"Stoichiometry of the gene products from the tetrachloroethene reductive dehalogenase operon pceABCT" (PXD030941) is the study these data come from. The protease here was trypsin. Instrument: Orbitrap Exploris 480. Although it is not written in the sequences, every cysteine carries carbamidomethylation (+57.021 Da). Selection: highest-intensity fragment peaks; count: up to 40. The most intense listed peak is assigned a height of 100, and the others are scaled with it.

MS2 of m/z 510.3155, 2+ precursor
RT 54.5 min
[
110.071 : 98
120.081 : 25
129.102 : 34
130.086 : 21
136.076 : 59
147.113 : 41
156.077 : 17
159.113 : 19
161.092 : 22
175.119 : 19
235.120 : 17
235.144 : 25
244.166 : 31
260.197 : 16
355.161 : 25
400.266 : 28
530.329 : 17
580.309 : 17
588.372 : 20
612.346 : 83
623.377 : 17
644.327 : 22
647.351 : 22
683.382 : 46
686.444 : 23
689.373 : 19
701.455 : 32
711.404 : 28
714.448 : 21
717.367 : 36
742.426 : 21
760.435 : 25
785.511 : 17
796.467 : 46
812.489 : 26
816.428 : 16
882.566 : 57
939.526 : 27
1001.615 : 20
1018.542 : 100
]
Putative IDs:
#1 HPVALELIK (99%)
Chemical formula: C48H82N12O12
Calculated monoisotopic mass: 1018.6175 Da
Mass error: -1.0 ppm
Intensity explained: 33%
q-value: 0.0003
Observed mass: 1018.616 Da
Order not shown by the fragments: A4-E6
Annotated peaks: [(110.07, "imm. H"), (882.57, "y8"), (147.11, "y1"), (129.10, "y1-H2O"), (760.44, "b7"), (686.44, "y6"), (647.35, "b6"), (130.09, "y1-NH3"), (742.43, "b7-H2O"), (623.38, "int(PVALEL)"), (785.51, "y7"), (235.12, "b2"), (260.20, "y2")]